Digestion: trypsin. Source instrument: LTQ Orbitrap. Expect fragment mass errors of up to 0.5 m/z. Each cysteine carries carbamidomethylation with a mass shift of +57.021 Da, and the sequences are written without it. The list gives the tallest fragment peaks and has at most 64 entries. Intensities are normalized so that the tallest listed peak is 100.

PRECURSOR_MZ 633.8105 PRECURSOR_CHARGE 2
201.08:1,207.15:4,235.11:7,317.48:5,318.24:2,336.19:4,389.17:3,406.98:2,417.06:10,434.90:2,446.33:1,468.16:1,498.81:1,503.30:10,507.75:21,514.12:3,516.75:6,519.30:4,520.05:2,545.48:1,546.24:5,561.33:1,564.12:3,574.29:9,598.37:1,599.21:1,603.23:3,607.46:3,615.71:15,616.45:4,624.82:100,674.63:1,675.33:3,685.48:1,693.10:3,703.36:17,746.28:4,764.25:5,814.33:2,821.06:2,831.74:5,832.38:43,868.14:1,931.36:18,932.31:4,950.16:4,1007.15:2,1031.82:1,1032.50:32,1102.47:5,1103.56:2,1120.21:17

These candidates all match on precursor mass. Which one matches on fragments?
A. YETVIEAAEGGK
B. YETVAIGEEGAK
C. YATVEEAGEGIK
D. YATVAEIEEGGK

C (YATVEEAGEGIK). Ion types: b and y; matched: 2 for A, 4 for B, 21 for C and 11 for D.

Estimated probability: 0.99
Annotation:
a2: 207.15
b2: 235.11
b3: 336.19
b4-H2O or y8++: 417.06
y5: 503.30
y10-H2O++: 507.75
y10++: 516.75
b5-H2O: 546.24
b5: 564.12
y6: 574.29
precursor-H2O++: 624.82
b6-H2O: 675.33
y7: 703.36
b7-H2O: 746.28
b7: 764.25
y8-H2O: 814.33
y8: 832.38
y9: 931.36
y10: 1032.50
b11-H2O: 1102.47